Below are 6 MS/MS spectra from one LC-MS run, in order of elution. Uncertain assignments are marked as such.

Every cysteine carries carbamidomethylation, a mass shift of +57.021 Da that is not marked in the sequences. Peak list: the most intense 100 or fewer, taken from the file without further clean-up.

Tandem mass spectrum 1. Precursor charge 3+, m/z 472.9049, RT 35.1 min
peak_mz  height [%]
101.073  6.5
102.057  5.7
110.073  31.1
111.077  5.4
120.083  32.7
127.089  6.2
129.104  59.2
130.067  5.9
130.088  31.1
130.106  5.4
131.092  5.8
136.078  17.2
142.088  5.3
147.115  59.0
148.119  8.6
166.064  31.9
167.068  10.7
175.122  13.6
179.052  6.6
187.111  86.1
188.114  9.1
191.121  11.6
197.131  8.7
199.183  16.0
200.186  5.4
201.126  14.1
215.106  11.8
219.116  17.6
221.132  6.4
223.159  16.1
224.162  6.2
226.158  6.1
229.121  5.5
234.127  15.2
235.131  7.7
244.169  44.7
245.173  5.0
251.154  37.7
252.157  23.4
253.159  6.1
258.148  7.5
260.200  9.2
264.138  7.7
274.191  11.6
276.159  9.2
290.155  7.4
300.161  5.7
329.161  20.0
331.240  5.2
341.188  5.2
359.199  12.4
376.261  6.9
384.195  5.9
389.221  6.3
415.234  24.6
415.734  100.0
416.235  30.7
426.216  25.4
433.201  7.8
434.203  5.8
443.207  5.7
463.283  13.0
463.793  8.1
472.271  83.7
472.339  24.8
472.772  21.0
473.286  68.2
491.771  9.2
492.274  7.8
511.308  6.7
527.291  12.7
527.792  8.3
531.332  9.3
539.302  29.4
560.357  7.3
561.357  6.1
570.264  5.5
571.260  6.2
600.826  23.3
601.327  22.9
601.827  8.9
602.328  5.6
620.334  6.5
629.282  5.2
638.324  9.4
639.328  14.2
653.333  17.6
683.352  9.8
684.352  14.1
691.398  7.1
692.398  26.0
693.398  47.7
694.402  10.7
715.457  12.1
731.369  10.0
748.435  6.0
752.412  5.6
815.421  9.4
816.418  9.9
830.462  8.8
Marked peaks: 129.10 -> y1-H2O+ | 130.09 -> y1-NH3+ | 130.11 -> y1-H2O+ M+1 | 131.09 -> y1-NH3+ M+1 | 147.12 -> y1+ | 148.12 -> y1+ M+1 | 226.16 -> y2-H2O+ | 244.17 -> y2+ | 245.17 -> y2+ M+1 | 300.16 -> y6-NH3++ | 329.16 -> b3+ | 341.19 -> y3-H2O+ | 359.20 -> y3+ | 426.22 -> b4+ | 511.31 -> a5+ | 539.30 -> b5+ | 731.37 -> y7+
Peptide call: RGDPLM[+15.9949]DGSIDPK (99%)
Error: +15.1 ppm
Bonds covered: 7 of 12
Protein match: DNA-directed RNA polymerase subunit beta' (rpoC, P77839)
Location: 1020-1032
Order not fixed by the main ion series: R1-D3, D7-I10

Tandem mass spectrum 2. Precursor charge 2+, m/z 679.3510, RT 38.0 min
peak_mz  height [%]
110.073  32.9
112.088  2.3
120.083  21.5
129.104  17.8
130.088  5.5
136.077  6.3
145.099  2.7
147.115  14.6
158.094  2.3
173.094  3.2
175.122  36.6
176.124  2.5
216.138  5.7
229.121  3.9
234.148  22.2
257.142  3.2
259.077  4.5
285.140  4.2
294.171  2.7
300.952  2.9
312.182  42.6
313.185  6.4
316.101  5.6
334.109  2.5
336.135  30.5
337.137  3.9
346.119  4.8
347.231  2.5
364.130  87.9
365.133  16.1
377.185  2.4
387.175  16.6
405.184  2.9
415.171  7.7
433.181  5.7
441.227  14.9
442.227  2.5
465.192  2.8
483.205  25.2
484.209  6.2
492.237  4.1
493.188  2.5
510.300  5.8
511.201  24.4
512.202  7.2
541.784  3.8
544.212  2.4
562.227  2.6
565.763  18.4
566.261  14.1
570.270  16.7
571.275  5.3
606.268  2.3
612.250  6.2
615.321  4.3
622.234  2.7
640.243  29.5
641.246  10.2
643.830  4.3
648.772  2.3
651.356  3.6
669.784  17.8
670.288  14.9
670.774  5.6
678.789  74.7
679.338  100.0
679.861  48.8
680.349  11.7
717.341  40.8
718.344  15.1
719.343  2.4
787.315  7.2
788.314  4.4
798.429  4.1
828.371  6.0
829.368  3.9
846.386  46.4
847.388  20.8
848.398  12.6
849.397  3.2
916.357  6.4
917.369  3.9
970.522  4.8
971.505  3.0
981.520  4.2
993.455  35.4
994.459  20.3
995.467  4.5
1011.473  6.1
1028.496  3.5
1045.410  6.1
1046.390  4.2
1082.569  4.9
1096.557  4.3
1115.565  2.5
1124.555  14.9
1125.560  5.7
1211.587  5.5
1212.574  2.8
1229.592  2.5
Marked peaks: 112.09 -> immonium R-NH3 | 120.08 -> immonium F | 129.10 -> y1-H2O+ | 130.09 -> y1-NH3+ | 136.08 -> immonium Y | 147.12 -> y1+ | 216.14 -> y2-H2O+ | 234.15 -> y2+ | 347.23 -> y3+ | 377.19 -> b4+ | 510.30 -> y4+ | 541.78 -> y9++ | 615.32 -> y10++ | 643.83 -> y11++ | 981.52 -> y8+ | 993.46 -> b9-H2O+ | 994.46 -> b9-H2O+ M+1 | 995.47 -> b9-H2O+ M+2 | 1011.47 -> b9+ | 1082.57 -> y9+ | 1096.56 -> a10+ | 1124.56 -> b10+ | 1125.56 -> b10+ M+1 | 1211.59 -> b11+
Peptide call: AGFTAERDYLSK (99%)
Error: +14.8 ppm
Bonds covered: 8 of 11
Protein match: Histidine--tRNA ligase (hisS, A0A1D2L7L8)
Location: 355-366
Order not fixed by the main ion series: A5-D8

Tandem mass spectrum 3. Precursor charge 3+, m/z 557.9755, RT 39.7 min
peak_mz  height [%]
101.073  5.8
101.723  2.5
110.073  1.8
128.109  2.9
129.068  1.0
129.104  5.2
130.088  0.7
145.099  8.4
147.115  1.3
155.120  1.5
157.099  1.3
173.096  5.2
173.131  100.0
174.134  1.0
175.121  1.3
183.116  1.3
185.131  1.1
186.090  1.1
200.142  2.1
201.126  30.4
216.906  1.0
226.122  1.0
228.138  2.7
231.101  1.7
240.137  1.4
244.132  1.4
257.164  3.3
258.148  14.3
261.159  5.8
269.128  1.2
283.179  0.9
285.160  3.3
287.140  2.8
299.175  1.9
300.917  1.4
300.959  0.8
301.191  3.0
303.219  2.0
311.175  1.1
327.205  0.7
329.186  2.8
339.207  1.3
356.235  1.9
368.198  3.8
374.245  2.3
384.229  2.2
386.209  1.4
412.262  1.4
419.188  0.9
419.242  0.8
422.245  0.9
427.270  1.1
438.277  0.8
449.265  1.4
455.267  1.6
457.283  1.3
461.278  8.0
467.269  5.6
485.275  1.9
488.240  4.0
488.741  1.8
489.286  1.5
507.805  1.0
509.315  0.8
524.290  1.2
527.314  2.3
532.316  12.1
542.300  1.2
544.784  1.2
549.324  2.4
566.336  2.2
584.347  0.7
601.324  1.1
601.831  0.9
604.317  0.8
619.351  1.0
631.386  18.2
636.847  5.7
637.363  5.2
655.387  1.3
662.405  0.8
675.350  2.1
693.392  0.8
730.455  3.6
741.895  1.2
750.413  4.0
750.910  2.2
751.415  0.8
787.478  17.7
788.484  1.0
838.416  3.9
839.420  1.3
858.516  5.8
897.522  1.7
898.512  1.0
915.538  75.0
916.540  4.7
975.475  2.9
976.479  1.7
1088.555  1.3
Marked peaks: 110.07 -> immonium H | 145.10 -> a2+ | 173.10 -> b2+ | 175.12 -> y1+ | 269.13 -> b3-H2O+ | 287.14 -> b3+ | 303.22 -> y2+ | 488.24 -> y8++ | 488.74 -> y8++ M+1 | 489.29 -> y4+ | 524.29 -> y14+++ | 544.78 -> y9++ | 566.34 -> b6-H2O+ | 584.35 -> b6+ | 601.32 -> y10++ | 601.83 -> y10++ M+1 | 604.32 -> y5+ | 636.85 -> y11++ | 675.35 -> y6+ | 693.39 -> y12++ | 741.90 -> y13-NH3++ | 750.41 -> y13++ | 750.91 -> y13++ M+1 | 751.42 -> y13++ M+2 | 838.42 -> y7+ | 839.42 -> y7+ M+1 | 975.48 -> y8+ | 976.48 -> y8+ M+1 | 1088.56 -> y9+
Peptide call: TANIALIHYADGEKR (90%)
Error: +18.3 ppm
Bonds covered: 13 of 14
Protein match: Large ribosomal subunit protein uL2 (rplB, A0A1D2JV97)
Location: 88-102
Order not fixed by the main ion series: G12-E13

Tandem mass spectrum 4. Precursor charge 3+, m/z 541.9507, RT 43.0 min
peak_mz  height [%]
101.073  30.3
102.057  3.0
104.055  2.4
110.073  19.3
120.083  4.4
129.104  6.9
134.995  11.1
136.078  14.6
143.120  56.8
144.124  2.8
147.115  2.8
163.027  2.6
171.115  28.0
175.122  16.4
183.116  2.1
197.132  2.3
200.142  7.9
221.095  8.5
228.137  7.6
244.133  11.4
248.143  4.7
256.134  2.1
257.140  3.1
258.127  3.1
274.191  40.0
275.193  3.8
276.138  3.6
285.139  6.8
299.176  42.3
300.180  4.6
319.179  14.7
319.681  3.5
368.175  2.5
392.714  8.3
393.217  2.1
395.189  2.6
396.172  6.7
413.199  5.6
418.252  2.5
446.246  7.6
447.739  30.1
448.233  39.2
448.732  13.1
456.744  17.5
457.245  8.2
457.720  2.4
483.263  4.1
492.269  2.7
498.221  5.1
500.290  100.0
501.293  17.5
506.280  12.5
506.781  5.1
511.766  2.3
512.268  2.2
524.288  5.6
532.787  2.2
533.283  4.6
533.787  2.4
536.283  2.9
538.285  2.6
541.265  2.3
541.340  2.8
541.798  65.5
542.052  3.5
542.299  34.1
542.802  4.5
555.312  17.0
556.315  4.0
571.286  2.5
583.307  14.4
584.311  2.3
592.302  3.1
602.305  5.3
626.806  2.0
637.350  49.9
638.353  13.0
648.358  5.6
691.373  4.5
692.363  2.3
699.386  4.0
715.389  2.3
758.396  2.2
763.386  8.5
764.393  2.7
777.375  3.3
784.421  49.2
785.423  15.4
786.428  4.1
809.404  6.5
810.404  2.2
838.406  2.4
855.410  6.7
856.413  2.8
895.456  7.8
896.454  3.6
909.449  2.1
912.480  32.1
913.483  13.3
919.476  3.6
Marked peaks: 101.07 -> immonium Q | 102.06 -> immonium E | 104.06 -> immonium M | 129.10 -> y1-H2O+ | 147.12 -> y1+ | 511.77 -> y9++ | 512.27 -> y9++ M+1 | 592.30 -> y5+ | 602.31 -> b5+ | 691.37 -> y6+ | 715.39 -> b6+ | 838.41 -> y7+ | 909.45 -> y8+
Peptide call: NKLDMLAM[+15.9949]VQETSK (75%); or NLKDMLAM[+15.9949]VQETSK (15%)

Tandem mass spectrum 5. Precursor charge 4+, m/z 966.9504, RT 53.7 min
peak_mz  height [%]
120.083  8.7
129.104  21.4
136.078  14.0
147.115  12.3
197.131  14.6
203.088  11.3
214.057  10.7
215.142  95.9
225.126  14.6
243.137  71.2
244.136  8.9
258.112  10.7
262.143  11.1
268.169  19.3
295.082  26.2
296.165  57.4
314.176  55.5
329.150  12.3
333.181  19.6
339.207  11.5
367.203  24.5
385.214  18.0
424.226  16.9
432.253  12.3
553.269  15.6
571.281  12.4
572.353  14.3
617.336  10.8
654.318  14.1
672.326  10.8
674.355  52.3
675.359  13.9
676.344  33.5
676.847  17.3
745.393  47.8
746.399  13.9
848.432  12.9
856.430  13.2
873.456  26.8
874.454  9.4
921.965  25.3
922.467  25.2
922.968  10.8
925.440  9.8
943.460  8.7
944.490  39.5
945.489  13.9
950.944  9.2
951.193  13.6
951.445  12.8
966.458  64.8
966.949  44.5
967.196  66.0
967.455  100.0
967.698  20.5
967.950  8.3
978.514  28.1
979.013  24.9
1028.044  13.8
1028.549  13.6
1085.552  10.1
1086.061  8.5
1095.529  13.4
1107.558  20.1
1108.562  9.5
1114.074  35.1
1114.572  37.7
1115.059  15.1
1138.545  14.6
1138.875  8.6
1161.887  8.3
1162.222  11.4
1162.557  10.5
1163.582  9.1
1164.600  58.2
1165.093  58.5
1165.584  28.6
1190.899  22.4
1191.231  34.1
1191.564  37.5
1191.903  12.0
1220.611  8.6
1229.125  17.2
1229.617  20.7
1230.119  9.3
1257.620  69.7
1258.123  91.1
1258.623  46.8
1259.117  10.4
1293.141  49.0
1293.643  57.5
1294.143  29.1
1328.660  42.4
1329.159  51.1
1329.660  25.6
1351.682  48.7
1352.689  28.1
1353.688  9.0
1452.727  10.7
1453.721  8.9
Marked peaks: 120.08 -> immonium F | 129.10 -> y1-H2O+ | 136.08 -> immonium Y | 147.12 -> y1+ | 295.08 -> b2+ | 950.94 -> p-CH4SO++++ | 951.19 -> p-CH4SO++++ M+1 | 951.45 -> p-CH4SO++++ M+2 | 966.95 -> p++++ | 967.20 -> p++++ M+1 | 967.46 -> p++++ M+2 | 967.70 -> p++++ M+3 | 1161.89 -> y30+++ | 1162.22 -> y30+++ M+1 | 1162.56 -> y30+++ M+2 | 1190.90 -> y31+++ | 1191.23 -> y31+++ M+1 | 1191.56 -> y31+++ M+2 | 1191.90 -> y31+++ M+3
Peptide call: M[+15.9949]M[+15.9949]SAEDEEIELRELDDEDYVKDDEFLTPSAAVK (60%); or another sequence or form (40%)
Likely interfering peptide: ELAAGETGDVIFDKTPFYAQAGGQVADK, 3+, precursor 966.83. Ions: 243.14 -> b2+ | 262.14 -> y2+ | 314.18 -> b3+ | 333.18 -> y3+ | 385.21 -> b4+ | 432.25 -> y4+ | 571.28 -> b6+ | 672.33 -> b7+ | 674.36 -> y7+ | 745.39 -> y8+ | 873.46 -> y9+ | 944.49 -> y10+ | 1107.56 -> y11+ | 1351.68 -> y13+ | 1452.73 -> y14+

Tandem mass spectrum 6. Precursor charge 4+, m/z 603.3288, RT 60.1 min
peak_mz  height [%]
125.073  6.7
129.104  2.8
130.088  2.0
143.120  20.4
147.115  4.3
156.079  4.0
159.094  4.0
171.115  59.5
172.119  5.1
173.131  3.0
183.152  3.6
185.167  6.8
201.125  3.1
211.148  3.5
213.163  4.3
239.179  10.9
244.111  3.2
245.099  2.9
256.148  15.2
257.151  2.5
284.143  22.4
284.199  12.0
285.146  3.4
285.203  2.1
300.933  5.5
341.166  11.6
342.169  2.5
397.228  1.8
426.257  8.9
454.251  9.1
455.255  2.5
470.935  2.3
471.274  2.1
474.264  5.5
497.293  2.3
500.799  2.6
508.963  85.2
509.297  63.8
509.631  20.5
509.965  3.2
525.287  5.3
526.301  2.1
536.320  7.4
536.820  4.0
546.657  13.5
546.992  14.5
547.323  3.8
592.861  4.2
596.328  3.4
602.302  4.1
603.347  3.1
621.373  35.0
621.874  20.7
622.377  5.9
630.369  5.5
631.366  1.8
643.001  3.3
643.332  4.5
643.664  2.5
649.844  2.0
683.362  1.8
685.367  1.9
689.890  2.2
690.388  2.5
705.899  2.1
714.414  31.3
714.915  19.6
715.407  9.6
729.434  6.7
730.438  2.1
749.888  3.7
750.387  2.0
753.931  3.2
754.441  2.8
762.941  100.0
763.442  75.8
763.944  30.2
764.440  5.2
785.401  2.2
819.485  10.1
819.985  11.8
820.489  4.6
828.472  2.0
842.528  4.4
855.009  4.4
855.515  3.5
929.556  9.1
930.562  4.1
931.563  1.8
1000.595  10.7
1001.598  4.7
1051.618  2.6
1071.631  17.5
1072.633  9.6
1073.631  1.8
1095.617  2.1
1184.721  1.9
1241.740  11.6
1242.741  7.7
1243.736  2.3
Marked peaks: 156.08 -> y1+ | 185.17 -> a2+ | 213.16 -> b2+ | 643.00 -> y17+++ | 643.33 -> y17+++ M+1 | 643.66 -> y17+++ M+2 | 649.84 -> y11++ | 685.37 -> y12++ | 749.89 -> y13++ | 750.39 -> y13++ M+1 | 785.40 -> y14++
Peptide call: VLTVAPM[+15.9949]LAEAIEAIQNHHSIH (90%)
Error: +16.0 ppm
Bonds covered: 7 of 21
Protein match: Putative ribose-phosphate pyrophosphokinase (prs, A0A1D2LG69)
Location: 290-311
Order not fixed by the main ion series: V1-L2, T3-A5, P6-L8, I12-I21

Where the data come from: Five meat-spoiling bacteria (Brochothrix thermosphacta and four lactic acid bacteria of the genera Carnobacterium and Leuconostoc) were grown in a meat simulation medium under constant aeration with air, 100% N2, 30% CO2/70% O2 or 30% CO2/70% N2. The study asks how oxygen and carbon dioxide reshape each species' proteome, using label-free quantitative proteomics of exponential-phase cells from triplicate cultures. Protein cleavage by trypsin. For these measurements the instrument was Q Exactive HF-X and fragmentation was done by HCD.